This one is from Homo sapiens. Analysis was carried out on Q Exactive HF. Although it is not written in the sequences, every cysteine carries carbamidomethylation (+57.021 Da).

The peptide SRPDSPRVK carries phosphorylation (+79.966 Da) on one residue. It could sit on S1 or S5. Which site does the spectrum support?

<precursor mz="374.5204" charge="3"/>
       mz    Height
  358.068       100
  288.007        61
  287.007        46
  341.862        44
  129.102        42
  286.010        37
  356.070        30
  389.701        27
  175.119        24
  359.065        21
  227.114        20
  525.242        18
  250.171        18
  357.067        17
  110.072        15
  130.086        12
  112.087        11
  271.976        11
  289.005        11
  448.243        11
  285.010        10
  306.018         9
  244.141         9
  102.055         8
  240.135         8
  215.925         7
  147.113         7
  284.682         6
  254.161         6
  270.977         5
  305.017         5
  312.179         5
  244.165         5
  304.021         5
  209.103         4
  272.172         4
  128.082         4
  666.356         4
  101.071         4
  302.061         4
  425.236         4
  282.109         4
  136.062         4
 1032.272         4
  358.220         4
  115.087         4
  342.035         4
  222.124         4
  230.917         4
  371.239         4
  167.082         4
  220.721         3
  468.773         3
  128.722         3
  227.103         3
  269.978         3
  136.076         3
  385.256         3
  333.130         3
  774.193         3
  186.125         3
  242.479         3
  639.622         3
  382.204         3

Localization to S5 is in line with b2 at 244.141 and y5 at 666.356; localization to S1 is not. Modified at S5: SRPDS(ph)PRVK.

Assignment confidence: 99%
Peak identities: 341.862 is precursor-H3PO4+++, 129.102 is y1-H2O, 389.701 is b7-H3PO4++, 227.114 is b2-NH3, 525.242 is b5-H3PO4, 250.171 is y4++, 130.086 is y1-NH3, 112.087 is immonium R-NH3, 244.141 is b2, 147.113 is y1, 284.682 is y5-H3PO4++, 666.356 is y5, 468.773 is y8-H3PO4++, 385.256 is y3-NH3